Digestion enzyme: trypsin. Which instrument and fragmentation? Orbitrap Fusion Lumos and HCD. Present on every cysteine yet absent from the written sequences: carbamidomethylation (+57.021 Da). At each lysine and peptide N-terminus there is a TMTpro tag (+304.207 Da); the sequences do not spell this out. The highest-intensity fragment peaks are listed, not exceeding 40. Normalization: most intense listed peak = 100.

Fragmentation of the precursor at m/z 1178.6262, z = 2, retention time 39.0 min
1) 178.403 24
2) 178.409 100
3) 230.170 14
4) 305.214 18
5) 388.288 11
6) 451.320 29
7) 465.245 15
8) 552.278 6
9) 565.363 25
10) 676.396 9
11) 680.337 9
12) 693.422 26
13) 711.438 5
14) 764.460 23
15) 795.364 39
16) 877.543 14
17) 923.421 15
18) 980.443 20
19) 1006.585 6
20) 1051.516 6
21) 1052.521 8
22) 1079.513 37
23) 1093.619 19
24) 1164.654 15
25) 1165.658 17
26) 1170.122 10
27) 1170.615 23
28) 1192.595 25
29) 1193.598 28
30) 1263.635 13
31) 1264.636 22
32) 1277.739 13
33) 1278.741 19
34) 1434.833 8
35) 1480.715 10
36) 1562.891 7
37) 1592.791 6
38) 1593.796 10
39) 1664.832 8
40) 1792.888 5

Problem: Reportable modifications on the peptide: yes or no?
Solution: No reportable modification.

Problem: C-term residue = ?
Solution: K, that is, lysine.

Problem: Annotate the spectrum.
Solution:
y_1: 451.32
y_2: 565.36
y_3: 693.42
y_4: 764.46
y_5: 877.54
y_6: 1006.59
y_7: 1093.62
y_8: 1164.65
y_9: 1277.74
b_1: 465.25
b_2: 552.28
b_3: 680.34
b_4: 795.36
b_5: 923.42
b_6: 980.44
b_7: 1079.51
b_8: 1192.60
b_9: 1263.64
b_12: 1592.79
y_3-NH3: 676.40
a_7: 1051.52
prec-NH3++: 1170.12
tag ion: 305.21
a_7 isotope: 1052.52
y_8 isotope: 1165.66
prec-NH3++ isotope: 1170.62
b_8 isotope: 1193.60
y_9 isotope: 1278.74
b_12 isotope: 1593.80

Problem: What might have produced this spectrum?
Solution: CSQDQGVLASELAQNK
P(correct): 99%